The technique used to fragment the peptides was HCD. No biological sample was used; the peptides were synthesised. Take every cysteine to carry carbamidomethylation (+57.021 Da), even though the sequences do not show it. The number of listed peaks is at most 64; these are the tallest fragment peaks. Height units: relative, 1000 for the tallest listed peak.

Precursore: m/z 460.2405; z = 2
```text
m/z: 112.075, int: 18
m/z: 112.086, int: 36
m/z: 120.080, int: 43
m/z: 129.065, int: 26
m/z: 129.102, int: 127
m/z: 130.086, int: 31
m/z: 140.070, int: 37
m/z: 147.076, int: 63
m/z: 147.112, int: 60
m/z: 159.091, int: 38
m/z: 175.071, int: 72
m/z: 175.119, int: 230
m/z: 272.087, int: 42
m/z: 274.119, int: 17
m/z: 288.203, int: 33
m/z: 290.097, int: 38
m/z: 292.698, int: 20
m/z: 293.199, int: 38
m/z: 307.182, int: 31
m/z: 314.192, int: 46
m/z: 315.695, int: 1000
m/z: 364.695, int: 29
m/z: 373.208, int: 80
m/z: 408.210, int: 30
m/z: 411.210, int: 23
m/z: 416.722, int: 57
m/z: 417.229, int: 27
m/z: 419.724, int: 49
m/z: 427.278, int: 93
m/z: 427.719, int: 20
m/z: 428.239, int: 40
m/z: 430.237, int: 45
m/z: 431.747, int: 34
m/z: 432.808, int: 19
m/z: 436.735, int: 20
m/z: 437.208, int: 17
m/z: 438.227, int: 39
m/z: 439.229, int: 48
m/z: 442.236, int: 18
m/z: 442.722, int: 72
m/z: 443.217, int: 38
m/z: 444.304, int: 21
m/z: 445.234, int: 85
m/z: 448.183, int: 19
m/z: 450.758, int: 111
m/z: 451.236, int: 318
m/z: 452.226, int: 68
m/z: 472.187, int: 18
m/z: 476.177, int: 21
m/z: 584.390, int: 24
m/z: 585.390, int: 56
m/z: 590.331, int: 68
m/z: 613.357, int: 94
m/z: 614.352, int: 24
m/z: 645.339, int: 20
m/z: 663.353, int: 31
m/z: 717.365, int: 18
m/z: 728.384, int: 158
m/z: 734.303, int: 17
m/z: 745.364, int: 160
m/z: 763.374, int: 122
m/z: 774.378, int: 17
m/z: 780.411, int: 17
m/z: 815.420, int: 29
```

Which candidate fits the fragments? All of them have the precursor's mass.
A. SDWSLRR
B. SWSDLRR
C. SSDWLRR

C

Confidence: 98%
Fragment assignments: imm. R-NH3 (112.086); a2 (147.076); imm. W (159.091); b2 (175.071); y1 (175.119); b3-H2O (272.087); b3 (290.097); y4-NH3^2+ (307.182); y2-NH3 (314.192); y4^2+ (315.695); y5-NH3^2+ (364.695); y5^2+ (373.208); y6-NH3^2+ (408.210); y6^2+ (416.722); y3-NH3 (427.278); y3 (444.304); a4 (448.183); precursor-H2O^2+ (451.236); b4 (476.177); y4-NH3 (613.357); a6 (717.365); y5-NH3 (728.384); b6 (745.364); y6-NH3 (815.420)